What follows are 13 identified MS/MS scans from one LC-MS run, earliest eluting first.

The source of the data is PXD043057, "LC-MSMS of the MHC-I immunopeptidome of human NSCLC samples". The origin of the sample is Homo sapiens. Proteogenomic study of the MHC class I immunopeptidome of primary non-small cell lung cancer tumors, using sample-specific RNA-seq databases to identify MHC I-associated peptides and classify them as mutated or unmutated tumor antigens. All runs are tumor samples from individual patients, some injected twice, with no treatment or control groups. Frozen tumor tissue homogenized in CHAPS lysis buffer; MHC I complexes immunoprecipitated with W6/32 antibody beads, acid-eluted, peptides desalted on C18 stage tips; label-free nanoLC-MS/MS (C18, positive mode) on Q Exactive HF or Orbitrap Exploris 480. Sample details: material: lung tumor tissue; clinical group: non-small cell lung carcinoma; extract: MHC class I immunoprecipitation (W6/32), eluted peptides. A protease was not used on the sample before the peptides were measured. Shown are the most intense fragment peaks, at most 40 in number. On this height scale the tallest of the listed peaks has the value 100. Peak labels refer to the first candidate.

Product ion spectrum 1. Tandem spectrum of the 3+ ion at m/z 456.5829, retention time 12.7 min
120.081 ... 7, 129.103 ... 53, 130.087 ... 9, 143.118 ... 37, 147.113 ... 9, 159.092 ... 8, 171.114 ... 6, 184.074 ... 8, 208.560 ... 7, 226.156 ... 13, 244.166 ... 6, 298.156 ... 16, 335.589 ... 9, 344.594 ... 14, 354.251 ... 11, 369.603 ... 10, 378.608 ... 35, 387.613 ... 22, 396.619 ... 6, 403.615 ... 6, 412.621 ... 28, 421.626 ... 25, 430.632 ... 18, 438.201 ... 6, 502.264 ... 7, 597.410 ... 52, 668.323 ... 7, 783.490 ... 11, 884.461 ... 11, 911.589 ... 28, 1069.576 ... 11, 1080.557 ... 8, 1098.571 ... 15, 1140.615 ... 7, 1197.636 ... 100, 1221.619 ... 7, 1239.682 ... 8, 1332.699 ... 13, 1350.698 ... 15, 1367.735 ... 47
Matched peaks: 147.113 = y1 +K, 668.323 = y6, 502.264 = b9²⁺, 1221.619 = b11 +FA, 129.103 = y1-H2O, 130.087 = y1-NH3, 1367.735 = prec, 120.081 = immonium F
Possible sequences: {"KRKSEASSEFAK": "90%"}
Chemical formula: C58H98N18O20
Bonds covered: 3 of 11

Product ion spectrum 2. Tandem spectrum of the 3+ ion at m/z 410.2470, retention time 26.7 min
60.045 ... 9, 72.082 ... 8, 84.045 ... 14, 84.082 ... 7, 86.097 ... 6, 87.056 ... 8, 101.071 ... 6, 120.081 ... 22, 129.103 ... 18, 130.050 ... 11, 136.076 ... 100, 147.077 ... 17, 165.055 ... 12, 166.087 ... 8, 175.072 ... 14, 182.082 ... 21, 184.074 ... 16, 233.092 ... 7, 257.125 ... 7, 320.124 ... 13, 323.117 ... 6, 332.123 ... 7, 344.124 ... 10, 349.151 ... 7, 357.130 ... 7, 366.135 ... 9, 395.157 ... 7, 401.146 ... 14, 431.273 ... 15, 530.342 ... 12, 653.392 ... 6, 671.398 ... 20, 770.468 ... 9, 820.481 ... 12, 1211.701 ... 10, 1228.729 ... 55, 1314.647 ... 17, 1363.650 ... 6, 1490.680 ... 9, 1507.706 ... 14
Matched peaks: 431.273 = y3 +KQR, 530.342 = y4 +V, 1228.729 = prec, 72.082 = immonium V, 84.045 = immonium Q-NH3, 84.082 = immonium K-NH3, 86.097 = immonium L/I, 101.071 = immonium Q
Possible sequences: {"KRDWLVKQR": "90%"}
Chemical formula: C55H93N19O13
Bonds covered: 2 of 8

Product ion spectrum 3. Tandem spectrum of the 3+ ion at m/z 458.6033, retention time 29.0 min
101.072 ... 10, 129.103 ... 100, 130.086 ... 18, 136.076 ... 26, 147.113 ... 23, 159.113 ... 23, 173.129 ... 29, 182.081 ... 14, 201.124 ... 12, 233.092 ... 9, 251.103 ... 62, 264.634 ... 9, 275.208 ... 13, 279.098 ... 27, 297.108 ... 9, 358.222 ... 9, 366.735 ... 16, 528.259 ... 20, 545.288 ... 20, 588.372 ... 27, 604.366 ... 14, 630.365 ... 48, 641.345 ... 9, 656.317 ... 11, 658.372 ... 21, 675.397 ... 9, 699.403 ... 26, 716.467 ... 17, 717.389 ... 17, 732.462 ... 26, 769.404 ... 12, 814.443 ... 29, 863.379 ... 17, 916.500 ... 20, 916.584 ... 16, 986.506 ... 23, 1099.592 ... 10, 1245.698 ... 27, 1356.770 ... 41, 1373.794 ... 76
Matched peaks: 147.113 = y1 +K, 275.208 = y2 +K, 588.372 = y5 +EAI, 1245.698 = y10, 545.288 = b4, 658.372 = b5 +I, 986.506 = b8 +QEA, 1099.592 = b9 +I, 129.103 = y1-H2O, 130.086 = y1-NH3, 699.403 = y6-NH3, 528.259 = b4-NH3, 264.634 = b4-NH3²⁺, 641.345 = b5-NH3, 769.404 = b6-NH3, 1373.794 = prec, 101.072 = immonium Q
Possible sequences: {"KRMEIQEAIKK": "99%"}
Chemical formula: C59H108N18O17S
Bonds covered: 7 of 10

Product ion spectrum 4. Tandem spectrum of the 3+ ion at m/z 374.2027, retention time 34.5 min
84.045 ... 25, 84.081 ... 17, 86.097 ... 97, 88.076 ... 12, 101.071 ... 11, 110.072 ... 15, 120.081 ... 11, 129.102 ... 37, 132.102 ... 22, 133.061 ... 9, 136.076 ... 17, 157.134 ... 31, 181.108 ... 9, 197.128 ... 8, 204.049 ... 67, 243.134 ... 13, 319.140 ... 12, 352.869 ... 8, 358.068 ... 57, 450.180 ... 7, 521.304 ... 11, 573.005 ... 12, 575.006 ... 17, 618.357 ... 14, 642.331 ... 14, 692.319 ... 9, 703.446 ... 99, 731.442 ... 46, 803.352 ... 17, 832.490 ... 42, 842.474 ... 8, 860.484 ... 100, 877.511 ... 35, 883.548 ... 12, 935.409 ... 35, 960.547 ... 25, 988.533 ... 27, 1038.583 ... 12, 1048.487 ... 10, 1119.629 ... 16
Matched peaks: 132.102 = y1 +L, 842.474 = b7, 352.869 = prec-CH4SO³⁺, 84.081 = immonium K-NH3, 86.097 = immonium L/I, 110.072 = immonium H, 136.076 = immonium Y
Possible sequences: {"GRHSLYKM[Oxidation]L": "90%"}
Chemical formula: C49H81N15O13S
Bonds covered: 2 of 8
Likely interfering peptide: ALDQNKMHY, 3+, precursor 373.85. Ions: 319.140 = y2, 450.180 = y3, 692.319 = y5, 935.409 = y7, 1048.487 = y8

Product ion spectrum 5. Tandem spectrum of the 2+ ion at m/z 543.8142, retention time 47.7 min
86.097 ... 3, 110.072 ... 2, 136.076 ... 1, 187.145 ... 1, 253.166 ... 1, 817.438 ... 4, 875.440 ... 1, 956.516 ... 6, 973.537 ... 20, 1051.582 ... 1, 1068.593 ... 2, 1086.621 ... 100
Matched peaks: 817.438 = y7, 973.537 = y8 +R, 956.516 = y8-NH3, 253.166 = b2-NH3, 1086.621 = prec, 86.097 = immonium L/I
Possible sequences: {"LRMAVRNNL": "90%"}
Chemical formula: C45H83N17O12S
Bonds covered: 2 of 8

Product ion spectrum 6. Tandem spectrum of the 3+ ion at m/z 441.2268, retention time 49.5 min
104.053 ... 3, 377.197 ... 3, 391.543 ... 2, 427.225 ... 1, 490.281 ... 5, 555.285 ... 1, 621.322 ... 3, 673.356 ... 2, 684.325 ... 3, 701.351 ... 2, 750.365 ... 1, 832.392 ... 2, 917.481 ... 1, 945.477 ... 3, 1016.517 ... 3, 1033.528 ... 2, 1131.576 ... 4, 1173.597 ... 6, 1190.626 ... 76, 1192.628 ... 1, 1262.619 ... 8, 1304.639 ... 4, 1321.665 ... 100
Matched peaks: 377.197 = y3 +ARM, 490.281 = y4 +I, 621.322 = y5 +M, 750.365 = y6 +E, 701.351 = b5, 832.392 = b6 +M, 945.477 = b7 +I, 1016.517 = b8 +A, 427.225 = b3-NH3, 555.285 = b4-NH3, 684.325 = b5-NH3, 673.356 = a5, 917.481 = a7, 1321.665 = prec, 104.053 = immonium M
Possible sequences: {"RRMQEMIARM": "90%"}
Chemical formula: C52H96N20O14S3
Bonds covered: 5 of 9

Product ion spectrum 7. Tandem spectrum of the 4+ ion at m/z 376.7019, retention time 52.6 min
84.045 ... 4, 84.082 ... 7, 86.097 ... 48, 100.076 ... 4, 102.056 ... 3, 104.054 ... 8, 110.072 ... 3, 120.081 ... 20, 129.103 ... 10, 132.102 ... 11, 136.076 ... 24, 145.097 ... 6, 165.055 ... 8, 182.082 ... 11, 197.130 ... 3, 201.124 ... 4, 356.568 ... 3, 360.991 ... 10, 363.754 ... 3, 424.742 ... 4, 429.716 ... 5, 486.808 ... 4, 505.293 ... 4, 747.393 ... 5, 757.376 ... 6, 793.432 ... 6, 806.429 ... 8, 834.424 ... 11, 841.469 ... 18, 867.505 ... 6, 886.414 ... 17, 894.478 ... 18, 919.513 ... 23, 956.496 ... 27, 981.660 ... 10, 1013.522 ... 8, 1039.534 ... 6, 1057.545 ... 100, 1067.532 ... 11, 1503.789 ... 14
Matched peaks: 505.293 = y4, 757.376 = b5, 886.414 = b6 +E, 1503.789 = prec, 84.045 = immonium E-H2O, 84.082 = immonium K-NH3, 86.097 = immonium L/I, 102.056 = immonium E, 104.054 = immonium M
Possible sequences: {"RRWEEELAKRM": "90%"}
Chemical formula: C64H106N22O18S
Bonds covered: 3 of 10
Likely interfering peptide: ATDRFRSLY, 3+, precursor 376.86. Ions: 182.082 = y1, 747.393 = b6, 834.424 = b7, 841.469 = y6, 956.496 = y7, 1057.545 = y8

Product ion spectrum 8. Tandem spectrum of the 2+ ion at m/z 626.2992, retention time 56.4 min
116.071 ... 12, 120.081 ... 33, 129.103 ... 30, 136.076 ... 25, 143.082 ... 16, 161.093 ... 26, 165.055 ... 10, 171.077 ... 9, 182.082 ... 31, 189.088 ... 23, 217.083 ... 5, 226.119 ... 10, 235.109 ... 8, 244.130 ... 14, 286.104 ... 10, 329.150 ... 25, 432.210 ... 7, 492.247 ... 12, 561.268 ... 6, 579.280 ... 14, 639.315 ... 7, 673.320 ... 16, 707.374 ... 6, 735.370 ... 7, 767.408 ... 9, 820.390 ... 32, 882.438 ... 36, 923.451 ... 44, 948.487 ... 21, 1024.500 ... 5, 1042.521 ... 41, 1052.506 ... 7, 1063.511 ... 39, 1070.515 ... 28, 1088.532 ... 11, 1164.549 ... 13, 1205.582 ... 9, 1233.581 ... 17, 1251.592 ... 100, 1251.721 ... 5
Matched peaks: 182.082 = y1 +Y, 329.150 = y2 +F, 673.320 = y5 +KTD, 820.390 = y6 +F, 948.487 = y7 +K, 1063.511 = y8 +D, 189.088 = b2 +ST, 432.210 = b4 +DK, 579.280 = b5 +F, 707.374 = b6 +K, 923.451 = b8 +TD, 1070.515 = b9 +F, 171.077 = b2-H2O, 286.104 = b3-H2O, 561.268 = b5-H2O, 1052.506 = b9-H2O, 161.093 = a2, 1042.521 = a9, 1251.592 = prec, 217.083 = int. TD, 244.130 = int. DK, 492.247 = int. TDKF, 120.081 = immonium F, 136.076 = immonium Y
Possible sequences: {"STDKFKTDFY": "99%"}
Chemical formula: C58H82N12O19
Bonds covered: 7 of 9

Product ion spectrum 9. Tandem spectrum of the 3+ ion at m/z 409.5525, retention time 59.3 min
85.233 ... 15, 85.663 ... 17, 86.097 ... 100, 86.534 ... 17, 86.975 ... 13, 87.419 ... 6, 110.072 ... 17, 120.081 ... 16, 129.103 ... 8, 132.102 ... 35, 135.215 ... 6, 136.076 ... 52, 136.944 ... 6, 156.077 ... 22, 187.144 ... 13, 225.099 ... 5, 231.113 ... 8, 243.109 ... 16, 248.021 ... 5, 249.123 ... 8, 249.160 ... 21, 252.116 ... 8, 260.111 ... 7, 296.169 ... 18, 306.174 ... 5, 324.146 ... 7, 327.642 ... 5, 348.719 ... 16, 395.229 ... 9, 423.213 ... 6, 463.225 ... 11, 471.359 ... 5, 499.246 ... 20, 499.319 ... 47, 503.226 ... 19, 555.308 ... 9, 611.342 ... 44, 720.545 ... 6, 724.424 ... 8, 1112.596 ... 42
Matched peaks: 156.077 = y1 +H, 243.109 = y2 +S, 503.226 = y4 +PY, 252.116 = y4²⁺, 611.342 = b5, 306.174 = b5²⁺, 724.424 = b6 +I, 225.099 = y2-H2O, 86.097 = immonium L/I, 110.072 = immonium H, 120.081 = immonium F, 136.076 = immonium Y
Possible sequences: {"HRFLGIPYSH": "90%"}
Chemical formula: C58H83N17O13
Bonds covered: 4 of 9

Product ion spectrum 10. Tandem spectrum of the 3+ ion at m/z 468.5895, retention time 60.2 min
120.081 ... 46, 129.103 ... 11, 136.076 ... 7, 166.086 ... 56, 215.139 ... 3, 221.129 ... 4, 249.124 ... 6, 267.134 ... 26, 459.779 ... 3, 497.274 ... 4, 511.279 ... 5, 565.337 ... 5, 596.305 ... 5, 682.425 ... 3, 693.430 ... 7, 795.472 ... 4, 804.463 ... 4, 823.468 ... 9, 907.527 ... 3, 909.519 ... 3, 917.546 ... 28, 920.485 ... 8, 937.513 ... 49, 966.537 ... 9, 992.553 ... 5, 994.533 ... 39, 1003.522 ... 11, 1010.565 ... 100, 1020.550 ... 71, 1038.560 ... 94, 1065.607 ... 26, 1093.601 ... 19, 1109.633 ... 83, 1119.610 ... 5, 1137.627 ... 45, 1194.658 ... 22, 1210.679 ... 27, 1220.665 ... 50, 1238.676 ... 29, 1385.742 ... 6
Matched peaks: 166.086 = y1 +F, 267.134 = y2 +T, 823.468 = b6, 937.513 = b7 +N, 1038.560 = b8 +T, 1137.627 = b9 +V, 1238.676 = b10 +T, 249.124 = y2-H2O, 596.305 = b4-NH3, 920.485 = b7-NH3, 1020.550 = b8-H2O, 1119.610 = b9-H2O, 1220.665 = b10-H2O, 795.472 = a6, 909.519 = a7, 1010.565 = a8, 1109.633 = a9, 1210.679 = a10, 120.081 = immonium F, 136.076 = immonium Y
Possible sequences: {"RRHYPLNTVTF": "99%"}
Chemical formula: C64H98N20O16
Bonds covered: 5 of 10

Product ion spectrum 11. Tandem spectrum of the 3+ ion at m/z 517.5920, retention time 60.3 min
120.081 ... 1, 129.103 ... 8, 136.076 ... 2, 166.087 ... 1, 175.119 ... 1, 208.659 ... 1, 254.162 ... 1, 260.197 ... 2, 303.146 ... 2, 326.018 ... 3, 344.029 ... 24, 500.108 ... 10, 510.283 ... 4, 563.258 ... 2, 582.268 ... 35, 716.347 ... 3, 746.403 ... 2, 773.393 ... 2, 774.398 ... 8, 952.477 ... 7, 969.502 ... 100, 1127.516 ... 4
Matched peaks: 175.119 = y1 +R, 716.347 = y6, 969.502 = y8 +PR, 582.268 = b4, 952.477 = y8-NH3, 303.146 = b2-NH3, 254.162 = int. PR, 120.081 = immonium F, 136.076 = immonium Y
Possible sequences: {"YRFDPRSGPWNR": "90%"}
Chemical formula: C70H99N23O18
Bonds covered: 3 of 11

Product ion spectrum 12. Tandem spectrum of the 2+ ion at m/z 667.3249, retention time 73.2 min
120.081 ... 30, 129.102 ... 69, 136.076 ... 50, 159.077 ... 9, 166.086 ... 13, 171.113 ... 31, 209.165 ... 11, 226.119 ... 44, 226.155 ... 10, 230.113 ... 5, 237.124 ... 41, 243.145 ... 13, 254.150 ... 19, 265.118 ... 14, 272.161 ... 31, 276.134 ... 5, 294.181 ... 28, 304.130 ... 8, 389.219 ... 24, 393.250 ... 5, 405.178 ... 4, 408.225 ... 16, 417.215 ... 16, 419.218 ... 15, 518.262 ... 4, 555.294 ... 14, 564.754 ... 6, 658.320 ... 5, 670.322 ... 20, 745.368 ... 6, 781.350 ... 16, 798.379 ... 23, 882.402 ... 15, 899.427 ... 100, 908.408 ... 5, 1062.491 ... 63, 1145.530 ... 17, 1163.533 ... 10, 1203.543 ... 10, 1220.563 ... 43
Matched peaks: 166.086 = y1 +F, 294.181 = y2 +K, 408.225 = y3 +N, 555.294 = y4 +F, 670.322 = y5 +D, 798.379 = y6 +Q, 899.427 = y7 +T, 1062.491 = y8 +Y, 1163.533 = y9 +T, 1220.563 = y10 +G, 171.113 = b2 +LG, 272.161 = b3 +T, 781.350 = y6-NH3, 882.402 = y7-NH3, 1145.530 = y9-H2O, 1203.543 = y10-NH3, 254.150 = b3-H2O, 417.215 = b4-H2O, 518.262 = b5-H2O, 908.408 = b8-H2O, 658.320 = prec-H2O²⁺, 159.077 = int. GT, 230.113 = int. TQ, 237.124 = int. TY-CO, 243.145 = int. NK, 265.118 = int. TY, 120.081 = immonium F, 136.076 = immonium Y
Possible sequences: {"LGTYTQDFNKF": "99%"}
Chemical formula: C62H88N14O19
Bonds covered: 10 of 10

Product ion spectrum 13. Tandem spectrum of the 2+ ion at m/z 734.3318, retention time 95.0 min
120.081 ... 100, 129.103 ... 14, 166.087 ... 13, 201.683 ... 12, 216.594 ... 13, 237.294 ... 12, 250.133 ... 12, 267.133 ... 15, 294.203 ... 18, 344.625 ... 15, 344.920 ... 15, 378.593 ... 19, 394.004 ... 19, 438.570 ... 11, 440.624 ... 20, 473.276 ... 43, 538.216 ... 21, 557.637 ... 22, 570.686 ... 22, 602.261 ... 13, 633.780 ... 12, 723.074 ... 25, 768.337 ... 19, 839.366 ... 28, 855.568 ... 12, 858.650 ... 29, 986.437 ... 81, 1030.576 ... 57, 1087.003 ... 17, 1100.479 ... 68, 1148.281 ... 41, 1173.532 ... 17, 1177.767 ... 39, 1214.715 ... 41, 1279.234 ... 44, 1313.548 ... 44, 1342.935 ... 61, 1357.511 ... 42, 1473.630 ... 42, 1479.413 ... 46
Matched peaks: 166.087 = y1 +F, 267.133 = y2 +T, 768.337 = b6, 839.366 = b7 +A, 986.437 = b8 +F, 1100.479 = b9 +N, 120.081 = immonium F
Possible sequences: {"FRFSDDAFNTTF": "99%"}
Chemical formula: C68H90N16O21
Bonds covered: 6 of 11